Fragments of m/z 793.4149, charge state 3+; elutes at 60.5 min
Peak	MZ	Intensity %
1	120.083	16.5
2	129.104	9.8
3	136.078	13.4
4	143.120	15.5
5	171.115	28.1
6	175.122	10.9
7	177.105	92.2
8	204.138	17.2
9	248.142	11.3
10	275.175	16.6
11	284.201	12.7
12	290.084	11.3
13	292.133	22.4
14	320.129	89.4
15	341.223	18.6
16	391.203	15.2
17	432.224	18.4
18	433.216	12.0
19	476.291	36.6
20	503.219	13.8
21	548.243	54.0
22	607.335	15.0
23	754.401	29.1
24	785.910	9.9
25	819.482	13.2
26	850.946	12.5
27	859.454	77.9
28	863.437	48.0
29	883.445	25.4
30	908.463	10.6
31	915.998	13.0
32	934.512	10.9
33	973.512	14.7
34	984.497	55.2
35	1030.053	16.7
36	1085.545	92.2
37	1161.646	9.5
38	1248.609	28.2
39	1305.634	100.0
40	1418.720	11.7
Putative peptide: (+57.02)-FDIDIPSDEKNLDGLNFLAGK [about even, 40%]
Fragment matches: imm. F 120.08 | y1-H2O+ 129.10 | int. GL-CO 143.12 | int. GL 171.12 | a1+ 177.11 | y2+ 204.14 | y3+ 275.18 | a2+ 292.13 | b2+ 320.13 | b3+ 433.22 | b4+ 548.24 | y8+ 819.48 | y16-NH3++ 850.95 | y16++ 859.45 | y17++ 916.00 | y9+ 934.51 | y18++ 973.51 | y19++ 1030.05 | y11+ 1161.65

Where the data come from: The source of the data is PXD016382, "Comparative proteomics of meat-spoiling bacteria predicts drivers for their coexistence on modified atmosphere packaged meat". Sample conditions: material: bacterial cells; medium: meat simulation medium; time: exponential growth phase. Proteins were digested with trypsin. Spectra were acquired by HCD fragmentation; the instrument was Q Exactive HF-X.